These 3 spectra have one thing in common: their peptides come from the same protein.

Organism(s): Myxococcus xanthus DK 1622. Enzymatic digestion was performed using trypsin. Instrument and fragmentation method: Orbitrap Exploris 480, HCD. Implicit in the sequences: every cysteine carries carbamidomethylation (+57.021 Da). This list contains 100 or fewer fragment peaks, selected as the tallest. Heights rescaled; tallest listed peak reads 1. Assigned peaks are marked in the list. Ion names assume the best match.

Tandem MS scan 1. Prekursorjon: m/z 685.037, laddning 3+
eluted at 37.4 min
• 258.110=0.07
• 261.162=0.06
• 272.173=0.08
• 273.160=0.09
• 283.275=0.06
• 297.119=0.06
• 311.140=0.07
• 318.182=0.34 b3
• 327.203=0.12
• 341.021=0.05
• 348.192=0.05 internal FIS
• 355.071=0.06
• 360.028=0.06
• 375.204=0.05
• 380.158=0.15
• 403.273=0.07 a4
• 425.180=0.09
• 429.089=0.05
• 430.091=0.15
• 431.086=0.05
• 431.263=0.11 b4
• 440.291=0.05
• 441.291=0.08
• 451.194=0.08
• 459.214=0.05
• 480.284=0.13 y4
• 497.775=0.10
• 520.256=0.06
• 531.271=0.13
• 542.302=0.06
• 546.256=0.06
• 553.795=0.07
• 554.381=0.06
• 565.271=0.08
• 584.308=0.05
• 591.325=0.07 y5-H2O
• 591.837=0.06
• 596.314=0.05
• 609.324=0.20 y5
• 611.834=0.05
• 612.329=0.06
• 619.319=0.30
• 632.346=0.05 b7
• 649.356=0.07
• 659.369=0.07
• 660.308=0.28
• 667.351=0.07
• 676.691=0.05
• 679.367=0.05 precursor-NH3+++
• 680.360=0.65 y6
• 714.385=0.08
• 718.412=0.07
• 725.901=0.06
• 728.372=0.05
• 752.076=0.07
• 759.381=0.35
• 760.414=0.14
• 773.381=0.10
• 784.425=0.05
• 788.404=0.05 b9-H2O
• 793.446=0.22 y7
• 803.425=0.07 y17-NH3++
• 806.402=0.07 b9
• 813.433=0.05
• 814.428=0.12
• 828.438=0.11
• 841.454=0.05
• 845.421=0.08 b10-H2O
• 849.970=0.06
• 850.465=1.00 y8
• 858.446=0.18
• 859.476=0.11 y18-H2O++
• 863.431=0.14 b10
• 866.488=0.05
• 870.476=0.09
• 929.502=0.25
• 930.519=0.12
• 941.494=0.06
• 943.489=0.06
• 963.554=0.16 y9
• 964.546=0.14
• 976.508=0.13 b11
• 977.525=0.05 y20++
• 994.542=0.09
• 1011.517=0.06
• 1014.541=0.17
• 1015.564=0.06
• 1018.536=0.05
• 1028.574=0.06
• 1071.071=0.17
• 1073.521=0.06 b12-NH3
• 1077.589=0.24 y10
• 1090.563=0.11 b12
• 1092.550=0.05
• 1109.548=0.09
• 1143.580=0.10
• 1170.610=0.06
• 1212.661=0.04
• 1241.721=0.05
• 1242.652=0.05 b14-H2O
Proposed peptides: {"VAFISGGSSGINLGIAESFVK": "99%"}
Probably co-isolated: EQGTAILDDVAKDLKDVAVVEQMPR/4 at m/z 685.86, with b2 258.110, y2 272.173, y4 531.271, y6 759.381, y7 858.446, y10 1143.580

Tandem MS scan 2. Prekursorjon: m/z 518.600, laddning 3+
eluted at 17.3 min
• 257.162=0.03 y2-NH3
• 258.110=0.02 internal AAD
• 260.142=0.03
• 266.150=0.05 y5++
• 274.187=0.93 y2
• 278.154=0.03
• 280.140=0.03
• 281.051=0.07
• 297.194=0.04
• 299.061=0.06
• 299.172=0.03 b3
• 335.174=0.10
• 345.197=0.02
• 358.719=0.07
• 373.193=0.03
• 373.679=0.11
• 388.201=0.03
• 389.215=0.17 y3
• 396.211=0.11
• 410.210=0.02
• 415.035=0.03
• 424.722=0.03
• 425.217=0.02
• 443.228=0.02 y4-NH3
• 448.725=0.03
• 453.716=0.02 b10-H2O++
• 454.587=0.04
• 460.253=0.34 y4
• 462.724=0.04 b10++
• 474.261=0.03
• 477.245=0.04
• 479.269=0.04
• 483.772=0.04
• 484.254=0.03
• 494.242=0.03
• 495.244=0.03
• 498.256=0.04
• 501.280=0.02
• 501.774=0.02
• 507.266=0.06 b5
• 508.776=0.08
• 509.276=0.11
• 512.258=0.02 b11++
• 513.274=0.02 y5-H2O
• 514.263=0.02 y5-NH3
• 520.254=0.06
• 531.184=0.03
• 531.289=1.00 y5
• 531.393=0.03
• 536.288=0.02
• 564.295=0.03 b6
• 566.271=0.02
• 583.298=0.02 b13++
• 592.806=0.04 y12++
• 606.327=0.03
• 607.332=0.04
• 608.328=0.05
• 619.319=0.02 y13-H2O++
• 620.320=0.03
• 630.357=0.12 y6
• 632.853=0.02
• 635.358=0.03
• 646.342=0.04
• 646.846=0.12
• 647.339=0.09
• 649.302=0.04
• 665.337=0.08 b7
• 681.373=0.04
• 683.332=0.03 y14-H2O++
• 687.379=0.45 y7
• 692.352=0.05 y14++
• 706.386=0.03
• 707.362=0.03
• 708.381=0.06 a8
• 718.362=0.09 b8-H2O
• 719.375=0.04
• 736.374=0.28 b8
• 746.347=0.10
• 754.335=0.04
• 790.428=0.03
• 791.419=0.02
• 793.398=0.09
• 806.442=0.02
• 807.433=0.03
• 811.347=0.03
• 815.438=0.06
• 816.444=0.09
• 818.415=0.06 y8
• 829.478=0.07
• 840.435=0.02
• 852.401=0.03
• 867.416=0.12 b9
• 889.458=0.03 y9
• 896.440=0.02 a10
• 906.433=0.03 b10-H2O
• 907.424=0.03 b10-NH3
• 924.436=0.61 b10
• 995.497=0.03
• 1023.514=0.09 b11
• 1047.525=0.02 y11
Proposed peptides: {"GLQAHGTAMGVAADVR": "99%"}

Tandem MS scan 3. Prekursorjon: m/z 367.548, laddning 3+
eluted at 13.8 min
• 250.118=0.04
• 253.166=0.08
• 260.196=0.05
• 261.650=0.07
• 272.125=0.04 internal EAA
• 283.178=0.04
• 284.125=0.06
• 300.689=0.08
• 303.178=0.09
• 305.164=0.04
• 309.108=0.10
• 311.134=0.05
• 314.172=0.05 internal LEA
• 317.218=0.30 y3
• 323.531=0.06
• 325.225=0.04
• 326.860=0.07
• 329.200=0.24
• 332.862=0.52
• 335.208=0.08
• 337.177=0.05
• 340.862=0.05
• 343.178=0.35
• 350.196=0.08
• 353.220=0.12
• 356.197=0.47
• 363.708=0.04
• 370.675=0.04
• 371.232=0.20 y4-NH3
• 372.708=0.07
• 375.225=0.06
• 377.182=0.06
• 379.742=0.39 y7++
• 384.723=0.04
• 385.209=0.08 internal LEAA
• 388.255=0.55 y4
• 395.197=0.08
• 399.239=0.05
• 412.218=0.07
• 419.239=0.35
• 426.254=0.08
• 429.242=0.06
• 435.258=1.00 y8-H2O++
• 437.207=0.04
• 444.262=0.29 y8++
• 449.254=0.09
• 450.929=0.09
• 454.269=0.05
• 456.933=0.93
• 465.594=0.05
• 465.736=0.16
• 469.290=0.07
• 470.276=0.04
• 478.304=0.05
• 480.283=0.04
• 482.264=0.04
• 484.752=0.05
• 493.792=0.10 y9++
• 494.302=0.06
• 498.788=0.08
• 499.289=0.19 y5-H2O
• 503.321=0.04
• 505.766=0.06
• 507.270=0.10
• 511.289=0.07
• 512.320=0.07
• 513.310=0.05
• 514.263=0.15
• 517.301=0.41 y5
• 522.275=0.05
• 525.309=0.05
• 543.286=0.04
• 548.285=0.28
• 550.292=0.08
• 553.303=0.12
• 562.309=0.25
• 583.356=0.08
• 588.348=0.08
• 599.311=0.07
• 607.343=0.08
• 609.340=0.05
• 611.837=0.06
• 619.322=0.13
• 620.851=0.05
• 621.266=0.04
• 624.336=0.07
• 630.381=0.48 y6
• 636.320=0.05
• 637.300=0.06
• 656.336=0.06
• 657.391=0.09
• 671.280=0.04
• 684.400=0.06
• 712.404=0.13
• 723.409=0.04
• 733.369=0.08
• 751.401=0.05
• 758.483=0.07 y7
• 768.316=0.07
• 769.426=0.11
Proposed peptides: {"NVEKLEAAVK": "99%"}
Probably co-isolated: TLRIEAEGPKEVK/4 at m/z 368.22, with y3 375.225, y4 503.321, y6 657.391, b6 684.400

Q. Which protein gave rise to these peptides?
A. Oxidoreductase, short chain dehydrogenase/reductase family (MXAN_5838, Q1D048).

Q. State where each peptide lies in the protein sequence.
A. VAFISGGSSGINLGIAESFVK (15-35), NVEKLEAAVK (46-55), GLQAHGTAMGVAADVR (56-71).

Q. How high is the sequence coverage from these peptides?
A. Sequence coverage: 47/267 residues, 18%.